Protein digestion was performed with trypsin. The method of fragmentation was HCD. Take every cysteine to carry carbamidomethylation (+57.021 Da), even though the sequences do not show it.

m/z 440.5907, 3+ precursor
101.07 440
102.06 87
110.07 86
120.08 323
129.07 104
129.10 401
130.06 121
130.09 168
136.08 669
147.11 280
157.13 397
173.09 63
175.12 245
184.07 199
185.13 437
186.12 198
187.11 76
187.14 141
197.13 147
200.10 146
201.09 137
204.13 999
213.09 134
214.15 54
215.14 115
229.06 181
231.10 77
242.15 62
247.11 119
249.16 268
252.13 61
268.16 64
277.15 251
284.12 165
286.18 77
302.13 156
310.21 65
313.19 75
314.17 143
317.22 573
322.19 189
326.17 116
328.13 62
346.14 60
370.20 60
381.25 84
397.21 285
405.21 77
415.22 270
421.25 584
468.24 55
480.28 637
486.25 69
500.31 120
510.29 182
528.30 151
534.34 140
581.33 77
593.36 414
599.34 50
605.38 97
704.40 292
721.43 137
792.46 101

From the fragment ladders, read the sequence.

Charge 3+ and m/z 440.5907 put the neutral mass of the precursor at 1318.750 Da.

y ions read from the C-terminal end; the starting point is water plus a proton (19.018):
y1 147.11: +128.09 = K
y2 204.13: +57.02 = G
y3 317.22: +113.09 = L/I
y4 480.28: +163.06 = Y
y5 593.36: +113.08 = L/I
y6 721.43: +128.07 = Q
y7 792.46: +71.03 = A
Gap between the last y ion and the whole peptide (MH+): 527.30 = unidentified residues

b fragments, read from the N-terminus, starting with one proton (1.007):
b2 185.13: +184.12 = possibly A + L/I
b3 314.17: +129.04 = E
b4 415.22: +101.05 = T
b5 528.30: +113.08 = L/I
b6 599.34: +71.04 = A

These singly charged ions give only part of the sequence: [184.12]ETLAQLYLGK. Read L as L or I.

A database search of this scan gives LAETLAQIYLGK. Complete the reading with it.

LA weighs 184.121, for the gap of 184.12.
The whole peptide comes to 1318.750 Da, against 1318.750 measured.

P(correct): 0.99
Annotation: 204.13: y2, 136.08: Y immonium, 480.28: y4, 317.22: y3, 101.07: Q immonium, 185.13: b2, 593.36: y5, 129.10: y1-H2O, 157.13: a2, 704.40: y6-NH3, 397.21: b4-H2O, 147.11: y1, 415.22: b4, 249.16: internal IY-CO, 277.15: internal IY, 186.12: y2-H2O, 510.29: b5-H2O, 130.09: y1-NH3, 284.12: internal AET-H2O, 302.13: internal AET, 528.30: b5, 197.13: internal TL-H2O, 200.10: internal AQ, 314.17: b3, 187.14: internal TL-CO, 721.43: y6, 201.09: internal AE, 213.09: internal ET-H2O, 500.31: a5, 215.14: internal TL, 792.46: y7, 102.06: E immonium, 286.18: a3, 581.33: b6-H2O, 231.10: internal ET, 405.21: internal QIY, 187.11: y2-NH3, 313.19: internal LAQ, 173.09: internal AE-CO, 242.15: internal QI, 214.15: internal QI-CO, 599.34: b6